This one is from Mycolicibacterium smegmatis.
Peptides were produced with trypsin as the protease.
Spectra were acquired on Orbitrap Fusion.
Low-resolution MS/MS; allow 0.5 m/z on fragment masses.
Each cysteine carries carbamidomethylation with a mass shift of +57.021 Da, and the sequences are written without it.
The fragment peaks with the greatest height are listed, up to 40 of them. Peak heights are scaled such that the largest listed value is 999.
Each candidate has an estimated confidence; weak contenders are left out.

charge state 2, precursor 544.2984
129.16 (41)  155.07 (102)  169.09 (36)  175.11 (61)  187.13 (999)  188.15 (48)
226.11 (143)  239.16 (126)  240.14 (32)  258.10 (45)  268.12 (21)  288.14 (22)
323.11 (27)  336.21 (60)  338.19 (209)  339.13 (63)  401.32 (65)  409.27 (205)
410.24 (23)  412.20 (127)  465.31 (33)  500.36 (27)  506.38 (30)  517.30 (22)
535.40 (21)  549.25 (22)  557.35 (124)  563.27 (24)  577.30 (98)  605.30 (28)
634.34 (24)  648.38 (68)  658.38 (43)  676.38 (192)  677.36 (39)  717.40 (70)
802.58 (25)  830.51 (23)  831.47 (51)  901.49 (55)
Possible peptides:
1) THVAPAVPGAPA	almost certain, 99%
Mods: none | Molecular formula: C49H78N14O14 | Theoretical neutral mass: 1086.5822 Da | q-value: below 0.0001 | Protein match: Ribose-5-phosphate isomerase B (MSMEI_4566, I7FQK1) | Residues: 148-159
Interpreted peaks:
ion	m/z
y2	187.13
b3	338.19
b4	409.27
b7	676.38
y5	412.20
b2	239.16
b6	577.30
a7	648.38
b10	901.49
y10-H2O	831.47
y3	258.10
b7-H2O	658.38
b7 iso1	677.36
y2-H2O	169.09
b5	506.38
b4 iso1	410.24
b9	830.51
parent-H2O(2+)	535.40